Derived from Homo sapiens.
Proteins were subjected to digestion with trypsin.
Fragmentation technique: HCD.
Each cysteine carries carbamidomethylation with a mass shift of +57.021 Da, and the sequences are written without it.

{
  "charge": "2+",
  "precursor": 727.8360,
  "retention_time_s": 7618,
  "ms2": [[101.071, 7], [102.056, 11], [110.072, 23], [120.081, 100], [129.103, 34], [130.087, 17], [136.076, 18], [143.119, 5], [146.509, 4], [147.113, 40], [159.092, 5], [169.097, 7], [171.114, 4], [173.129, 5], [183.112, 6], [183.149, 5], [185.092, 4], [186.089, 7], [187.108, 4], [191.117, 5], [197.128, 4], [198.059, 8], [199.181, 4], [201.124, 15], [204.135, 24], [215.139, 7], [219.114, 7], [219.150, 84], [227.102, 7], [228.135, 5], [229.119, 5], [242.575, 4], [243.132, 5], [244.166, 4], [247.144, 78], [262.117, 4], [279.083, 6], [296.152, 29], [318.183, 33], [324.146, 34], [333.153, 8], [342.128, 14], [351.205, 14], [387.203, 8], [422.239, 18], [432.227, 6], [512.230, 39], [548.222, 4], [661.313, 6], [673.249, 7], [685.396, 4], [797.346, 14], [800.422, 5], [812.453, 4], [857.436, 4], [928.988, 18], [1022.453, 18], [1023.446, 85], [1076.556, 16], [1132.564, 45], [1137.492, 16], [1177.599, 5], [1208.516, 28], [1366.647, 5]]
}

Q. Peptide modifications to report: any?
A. Yes. To be listed: deamidation on N4.

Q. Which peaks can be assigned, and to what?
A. imm(E) = 102.056, imm(F) = 120.081, y1-H2O = 129.103, y1-NH3 = 130.087, int(VA-CO) = 143.119, y1 = 147.113, int(VA) = 171.114, y2-NH3 = 187.108, int(FA-CO) = 191.117, y2 = 204.135, int(FA) = 219.114, a2 = 219.150, int(PE) = 227.102, b2 = 247.144, b3 = 318.183, int(N(deam)PE) = 342.128, y3 = 351.205, y4 = 422.239, y9 = 1022.453, y10 = 1137.492, y11 = 1208.516

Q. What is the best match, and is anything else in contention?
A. VFAN(deam)PEDCVAFGK, 0.99

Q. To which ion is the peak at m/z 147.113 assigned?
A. That peak, m/z 147.113, is y1: the last residue (K), charge 1+.